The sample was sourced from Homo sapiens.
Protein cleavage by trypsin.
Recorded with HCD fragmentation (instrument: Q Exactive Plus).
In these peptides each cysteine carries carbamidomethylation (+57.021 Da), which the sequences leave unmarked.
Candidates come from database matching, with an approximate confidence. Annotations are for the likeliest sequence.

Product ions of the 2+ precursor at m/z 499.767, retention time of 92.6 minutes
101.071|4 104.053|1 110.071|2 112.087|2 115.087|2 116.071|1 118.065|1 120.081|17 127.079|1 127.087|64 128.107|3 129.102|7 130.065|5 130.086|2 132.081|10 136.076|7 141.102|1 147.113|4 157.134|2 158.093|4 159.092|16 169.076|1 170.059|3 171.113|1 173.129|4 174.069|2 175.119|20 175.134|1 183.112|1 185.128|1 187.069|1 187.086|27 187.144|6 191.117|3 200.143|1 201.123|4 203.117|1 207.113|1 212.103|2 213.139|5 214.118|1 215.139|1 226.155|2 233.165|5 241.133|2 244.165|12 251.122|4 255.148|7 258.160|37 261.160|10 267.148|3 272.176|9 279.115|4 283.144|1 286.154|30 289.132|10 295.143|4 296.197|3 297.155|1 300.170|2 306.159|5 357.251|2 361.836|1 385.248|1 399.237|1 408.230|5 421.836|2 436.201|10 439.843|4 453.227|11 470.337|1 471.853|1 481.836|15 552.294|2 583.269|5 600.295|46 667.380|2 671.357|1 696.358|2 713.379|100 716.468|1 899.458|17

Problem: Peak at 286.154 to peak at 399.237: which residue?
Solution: The gap equals 113.083 and corresponds to leucine or isoleucine (L/I), which has a residue mass of 113.084.

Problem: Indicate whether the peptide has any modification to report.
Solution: No modifications to list.

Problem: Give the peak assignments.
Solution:
  713.379 y5
  600.295 y4
  258.160 a2
  286.154 b2
  175.119 y1
  899.458 y6
  120.081 imm. F
  159.092 imm. W
  453.227 y3
  289.132 y2-NH3
  436.201 y3-NH3
  261.160 LF internal
  272.176 WL-CO internal
  583.269 y4-NH3
  233.165 LF-CO internal
  306.159 y2
  408.230 LFF internal
  295.143 FF internal
  251.122 FM-CO internal
  279.115 FM internal
  158.093 y1-NH3
  267.148 FF-CO internal
  696.358 y5-NH3
  300.170 WL internal
  112.087 imm. R-NH3
  399.237 b3
  104.053 imm. M

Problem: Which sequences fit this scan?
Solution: VWLFFMR
Probability correct: 0.99

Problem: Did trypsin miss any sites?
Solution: No.

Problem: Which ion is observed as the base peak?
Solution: The ion y5 accounts for m/z 713.379: the last 5 residues (LFFMR), charge 1+.